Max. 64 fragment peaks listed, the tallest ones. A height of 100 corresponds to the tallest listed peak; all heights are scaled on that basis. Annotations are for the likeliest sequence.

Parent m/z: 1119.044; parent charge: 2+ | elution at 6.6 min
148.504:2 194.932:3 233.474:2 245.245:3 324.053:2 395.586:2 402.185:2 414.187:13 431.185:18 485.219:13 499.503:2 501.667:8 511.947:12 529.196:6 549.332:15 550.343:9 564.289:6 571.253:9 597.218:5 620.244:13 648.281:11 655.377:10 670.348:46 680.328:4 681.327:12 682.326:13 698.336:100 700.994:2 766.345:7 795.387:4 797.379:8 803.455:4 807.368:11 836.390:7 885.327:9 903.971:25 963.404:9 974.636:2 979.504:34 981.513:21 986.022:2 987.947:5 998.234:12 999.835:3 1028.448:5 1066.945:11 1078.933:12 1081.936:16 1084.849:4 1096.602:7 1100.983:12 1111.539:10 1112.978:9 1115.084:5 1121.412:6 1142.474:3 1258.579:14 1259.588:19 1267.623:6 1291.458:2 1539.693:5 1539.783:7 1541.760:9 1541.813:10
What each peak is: 1258.579 is y12, 1539.783 is y15, 903.971 is y18²⁺, 431.185 is b4, 698.336 is b7, 795.387 is b8, 979.504 is b10, 680.328 is b7-H2O, 1259.588 is y12 13C
Interpretation: AEETPAVPALPPTEGETEAEAK [uncertain, 60%]

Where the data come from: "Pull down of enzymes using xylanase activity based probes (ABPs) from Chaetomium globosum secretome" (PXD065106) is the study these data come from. Sample: Chaetomium globosum. Secretome reacted with probe 3-Bio or DMSO, acetone precipitated, captured on streptavidin magnetic beads, washed, trypsin digested on beads, EvoTip, timsTOF HT LC-MS/MS. Experimental condition: material: secretome; medium: Mandels medium with 10 g/L arabinoxylan; extract: streptavidin bead pull-down, tryptic digest. The proteins were cleaved with trypsin. MS/MS acquired on timsTOF HT.